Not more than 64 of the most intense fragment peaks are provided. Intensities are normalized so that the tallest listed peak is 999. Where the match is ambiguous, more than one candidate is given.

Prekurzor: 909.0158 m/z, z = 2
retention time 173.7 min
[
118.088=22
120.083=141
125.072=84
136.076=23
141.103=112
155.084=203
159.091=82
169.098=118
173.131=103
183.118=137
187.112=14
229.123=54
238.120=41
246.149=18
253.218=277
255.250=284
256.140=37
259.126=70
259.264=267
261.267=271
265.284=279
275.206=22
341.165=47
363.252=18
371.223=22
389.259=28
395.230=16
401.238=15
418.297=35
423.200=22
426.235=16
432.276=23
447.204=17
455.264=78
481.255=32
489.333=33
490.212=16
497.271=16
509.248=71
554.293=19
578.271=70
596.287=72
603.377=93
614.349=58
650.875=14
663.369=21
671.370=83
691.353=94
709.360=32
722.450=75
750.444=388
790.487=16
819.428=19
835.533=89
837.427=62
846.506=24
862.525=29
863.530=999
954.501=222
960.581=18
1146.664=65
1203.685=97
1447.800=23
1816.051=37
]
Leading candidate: [+304.2071]-LANFIPWGPASIQV
Confidence in the match: near certain
PTMs: a TMTpro tag on the N-terminus; Elemental formula: C81[13C]7H134N18[15N]2O21; Precursor error: -2.1 ppm; Explained intensity: 46%; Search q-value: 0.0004
Ions assigned: y(1) = 118.088 | PA-CO internal = 141.103 | Imm-W = 159.091 | PA internal = 169.098 | b(1) = 418.297 | b(2) = 489.333 | PASIQ internal = 497.271 | PWGPA internal = 509.248 | b(3) = 603.377 | y(6) = 614.349 | y(7) = 671.370 | a(4) = 722.450 | b(4) = 750.444 | a(5) = 835.533 | b(5)-NH3 = 846.506 | b(5) = 863.530 | y(9) = 954.501 | b(6) = 960.581 | b(7) = 1146.664 | b(8) = 1203.685

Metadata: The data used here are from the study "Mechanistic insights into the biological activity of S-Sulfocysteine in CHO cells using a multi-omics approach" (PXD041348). The sample was sourced from Cricetulus griseus. The sample: run type: fraction series; strain: CHO-K1 GS; material: cells; extract: tryptic peptides, high pH reversed-phase fraction; fraction: fraction 4. The protein sample was treated with trypsin for digestion. The peptides were measured on timsTOF Pro.